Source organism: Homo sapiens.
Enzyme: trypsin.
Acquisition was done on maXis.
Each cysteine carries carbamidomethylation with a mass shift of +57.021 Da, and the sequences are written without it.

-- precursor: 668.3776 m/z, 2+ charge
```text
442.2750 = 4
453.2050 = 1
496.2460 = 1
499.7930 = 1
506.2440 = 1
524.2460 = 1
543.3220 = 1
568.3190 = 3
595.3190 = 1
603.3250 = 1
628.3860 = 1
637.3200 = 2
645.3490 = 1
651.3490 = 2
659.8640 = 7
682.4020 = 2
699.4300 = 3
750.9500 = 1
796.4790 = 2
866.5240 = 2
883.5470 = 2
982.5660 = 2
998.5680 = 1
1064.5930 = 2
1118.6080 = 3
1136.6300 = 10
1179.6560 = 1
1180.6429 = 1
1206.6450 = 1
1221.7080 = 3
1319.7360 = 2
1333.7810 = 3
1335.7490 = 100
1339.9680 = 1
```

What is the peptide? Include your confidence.
LSHN[+0.9840]AIASLRPR
Match probability: 0.99

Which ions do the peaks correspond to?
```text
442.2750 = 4 [y8++]
453.2050 = 1 [b4]
496.2460 = 1 [unassigned]
499.7930 = 1 [y9++]
506.2440 = 1 [b5-H2O]
524.2460 = 1 [b5]
543.3220 = 1 [unassigned]
568.3190 = 3 [y10++]
595.3190 = 1 [unassigned]
603.3250 = 1 [y11-NH3++]
628.3860 = 1 [y5]
637.3200 = 2 [b6]
645.3490 = 1 [unassigned]
651.3490 = 2 [unassigned]
659.8640 = 7 [p-NH3++]
682.4020 = 2 [y6-NH3]
699.4300 = 3 [y6]
750.9500 = 1 [unassigned]
796.4790 = 2 [unassigned]
866.5240 = 2 [y8-NH3]
883.5470 = 2 [y8]
982.5660 = 2 [unassigned]
998.5680 = 1 [y9]
1064.5930 = 2 [b10]
1118.6080 = 3 [y10-NH3]
1136.6300 = 10 [unassigned]
1179.6560 = 1 [unassigned]
1180.6429 = 1 [unassigned]
1206.6450 = 1 [unassigned]
1221.7080 = 3 [unassigned]
1319.7360 = 2 [unassigned]
1333.7810 = 3 [unassigned]
1335.7490 = 100 [p]
1339.9680 = 1 [unassigned]
```

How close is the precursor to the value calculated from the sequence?
The m/z calculates to 668.3782, so the error is -0.9 ppm.

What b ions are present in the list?
b4, b5, b6 and b10.

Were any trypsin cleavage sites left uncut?
No missed sites.

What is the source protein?
Insulin-like growth factor-binding protein complex acid labile subunit (IGFALS, P35858), residues 297 to 308.